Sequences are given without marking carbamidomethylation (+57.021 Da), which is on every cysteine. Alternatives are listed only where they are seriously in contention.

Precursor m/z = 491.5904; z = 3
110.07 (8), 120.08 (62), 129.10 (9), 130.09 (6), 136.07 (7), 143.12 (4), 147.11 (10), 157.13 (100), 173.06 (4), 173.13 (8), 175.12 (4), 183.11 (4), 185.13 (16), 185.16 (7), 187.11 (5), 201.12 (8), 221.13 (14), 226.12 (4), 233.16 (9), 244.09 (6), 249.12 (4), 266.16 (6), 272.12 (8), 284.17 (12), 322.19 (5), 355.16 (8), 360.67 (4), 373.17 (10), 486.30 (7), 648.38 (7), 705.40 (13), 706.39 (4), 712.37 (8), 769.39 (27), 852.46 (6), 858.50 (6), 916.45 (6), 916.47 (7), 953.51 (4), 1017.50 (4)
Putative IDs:
  AIGDVTFGPM[Oxidation]LAHK (0.95)
  AIGDVTFGP[Oxidation]MLAHK (0.05)
PTMs: oxidation on M10 | Chemical formula: C66H105N17O19S | Calculated mass: 1471.7493 Da | Matched intensity: 81% | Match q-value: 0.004 | Measured neutral mass: 1471.749 Da | Peptide ends: one end was not made by the enzyme | Order not shown by the fragments: A1-I2, G3-V5, P9-A12
Ions assigned, taking the likeliest candidate: immonium H at 110.07 | immonium F at 120.08 | y1-H2O at 129.10 | y1-NH3 at 130.09 | y1 at 147.11 | a2 at 157.13 | internal GD at 173.06 | internal VT-CO at 173.13 | internal VT-H2O at 183.11 | b2 at 185.13 | internal VT at 201.12 | internal TF-CO at 221.13 | internal TF at 249.12 | y2-H2O at 266.16 | internal GDV at 272.12 | y2 at 284.17 | internal LAH at 322.19 | internal GDVT at 373.17 | y6-CH4SO at 648.38 | y7-CH4SO at 705.40 | y6 at 712.37 | y7 at 769.39 | y8 at 916.47 | y9-CH4SO at 953.51 | y9 at 1017.50

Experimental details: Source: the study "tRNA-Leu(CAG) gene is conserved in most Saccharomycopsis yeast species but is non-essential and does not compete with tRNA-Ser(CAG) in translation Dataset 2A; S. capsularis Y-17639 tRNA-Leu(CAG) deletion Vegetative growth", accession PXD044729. organism=Saccharomycopsis capsularis. Sample details: strain: NRRL Y-17639; genotype: tRNA-Leu(CAG) deletion; material: cells; medium: YPD agar; time: 3 days vegetative growth. The digesting enzyme was trypsin. Tandem mass spectra were obtained on Q Exactive. Note that fragments of known charge are reported as if singly charged.